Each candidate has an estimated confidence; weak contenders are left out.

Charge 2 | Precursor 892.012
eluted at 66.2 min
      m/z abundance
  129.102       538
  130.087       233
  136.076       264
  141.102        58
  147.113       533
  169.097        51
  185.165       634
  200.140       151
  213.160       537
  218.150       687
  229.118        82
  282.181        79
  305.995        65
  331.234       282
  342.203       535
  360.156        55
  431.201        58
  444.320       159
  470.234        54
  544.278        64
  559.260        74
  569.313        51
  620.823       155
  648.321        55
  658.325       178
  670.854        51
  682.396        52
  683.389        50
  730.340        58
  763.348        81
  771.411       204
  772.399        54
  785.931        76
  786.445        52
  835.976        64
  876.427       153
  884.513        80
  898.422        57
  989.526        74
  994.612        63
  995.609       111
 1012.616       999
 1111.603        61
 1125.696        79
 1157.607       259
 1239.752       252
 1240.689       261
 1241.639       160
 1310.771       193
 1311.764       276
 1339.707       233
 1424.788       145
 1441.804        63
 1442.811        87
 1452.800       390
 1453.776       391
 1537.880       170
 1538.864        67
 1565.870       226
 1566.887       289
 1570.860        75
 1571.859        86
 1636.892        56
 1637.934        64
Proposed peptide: IVEMANIPSREVLIAK (high)
Mods: none; Chemical formula: C79H139N21O23S; Calculated monoisotopic mass: 1782.0073 Da; Intensity explained: 73%; Bonds covered: 12 of 15; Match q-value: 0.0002; Protein: Large ribosomal subunit protein uL10 (rplJ, Q18CE8); Residues: 124-139; Measured neutral mass: 1782.009 Da
Peak annotations:
- y1-H2O+, 129.10
- y1-NH3+, 130.09
- y1+, 147.11
- a2+, 185.17
- y2-H2O+, 200.14
- b2+, 213.16
- y2+, 218.15
- internal VE, 229.12
- y3+, 331.23
- b3+, 342.20
- internal VEM, 360.16
- y4+, 444.32
- internal PSRE, 470.23
- b5+, 544.28
- b11++, 620.82
- b6+, 658.33
- b7+, 771.41
- y14++, 785.93
- y9-H2O+, 994.61
- y9+, 1012.62
- b10+, 1111.60
- y10+, 1125.70
- y11+, 1239.75
- y12+, 1310.77
- y12+ isotope, 1311.76
- b12+, 1339.71
- y13-NH3+, 1424.79
- y13+, 1441.80
- y13+ isotope, 1442.81
- b13+, 1452.80
- a14+, 1537.88
- b14+, 1565.87
- y14+, 1570.86
- y14+ isotope, 1571.86
- b15+, 1636.89

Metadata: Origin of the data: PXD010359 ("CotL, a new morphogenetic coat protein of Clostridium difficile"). The sample analysed here came from Clostridioides difficile 630. Experimental condition: strain: 630; material: spores; extract: total spore proteins, urea 8 M. Digestion protease: trypsin. Peptides were fragmented with HCD and the spectra were recorded on Q Exactive HF.